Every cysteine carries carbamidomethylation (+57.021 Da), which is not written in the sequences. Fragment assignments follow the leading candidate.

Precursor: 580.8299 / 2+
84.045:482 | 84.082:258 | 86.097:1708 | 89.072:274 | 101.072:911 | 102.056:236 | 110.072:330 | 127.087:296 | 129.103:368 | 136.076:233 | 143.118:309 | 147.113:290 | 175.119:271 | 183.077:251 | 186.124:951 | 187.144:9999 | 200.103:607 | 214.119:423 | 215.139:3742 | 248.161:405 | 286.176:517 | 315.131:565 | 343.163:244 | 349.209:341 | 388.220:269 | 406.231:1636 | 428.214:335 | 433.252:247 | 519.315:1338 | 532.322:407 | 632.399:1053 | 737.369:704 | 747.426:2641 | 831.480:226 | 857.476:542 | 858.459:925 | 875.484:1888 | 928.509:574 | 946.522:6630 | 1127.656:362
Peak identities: y1+ +K at 147.11, y2+ +T at 248.16, y3+ +T at 349.21, y4+ +G at 406.23, y5+ +L at 519.32, y6+ +I at 632.40, y7+ +D at 747.43, y8+ +Q at 875.48, y9+ +A at 946.52, b2+ +TL at 215.14, b3+ +A at 286.18, y1-H2O+ at 129.10, y4-H2O+ at 388.22, y8-H2O+ at 857.48, y8-NH3+ at 858.46, y9-H2O+ at 928.51, a2+ at 187.14, int. AQ at 200.10, int. AQD at 315.13, int. LAQD at 428.21, imm Q-NH3 at 84.05, imm K-NH3 at 84.08, imm L/I at 86.10, imm Q at 101.07
Assignment: TLAQDILGTTK (confidence 99%)
PTMs: none | Molecular formula: C50H89N13O18 | Precursor mass error: +0.3 ppm | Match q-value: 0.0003 | Species: Enterobacter cloacae

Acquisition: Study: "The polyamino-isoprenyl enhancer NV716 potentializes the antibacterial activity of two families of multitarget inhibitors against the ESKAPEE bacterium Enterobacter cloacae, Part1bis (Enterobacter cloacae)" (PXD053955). The sample was prepared from Enterobacter cloacae. Sample details: strain: ATCC 23355; material: cell lysate; extract: streptavidin enrichment of click-labelled proteins. Proteins were cut into peptides with trypsin. Mass spectrometer: Q Exactive Plus. Multiply charged fragments may be listed at their singly charged m/z, since the data were charge-deconvoluted.